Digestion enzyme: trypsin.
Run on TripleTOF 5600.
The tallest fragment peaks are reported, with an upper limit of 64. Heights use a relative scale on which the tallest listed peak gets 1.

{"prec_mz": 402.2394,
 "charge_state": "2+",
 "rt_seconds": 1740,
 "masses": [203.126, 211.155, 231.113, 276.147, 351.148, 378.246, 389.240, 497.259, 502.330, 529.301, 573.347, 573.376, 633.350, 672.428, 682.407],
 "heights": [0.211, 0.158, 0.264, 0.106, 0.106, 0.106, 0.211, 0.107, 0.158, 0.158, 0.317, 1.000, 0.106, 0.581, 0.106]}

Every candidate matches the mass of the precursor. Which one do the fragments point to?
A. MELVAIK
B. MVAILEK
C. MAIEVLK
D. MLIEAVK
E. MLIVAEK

(B)
Count the b and y ions that match: 1 for A, 6 for B, 1 for C, 1 for D and 2 for E.

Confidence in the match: high
Labelled peaks: 203.126 (a2), 231.113 (b2), 276.147 (y2), 389.240 (y3), 502.330 (y4), 573.347 (y5), 672.428 (y6)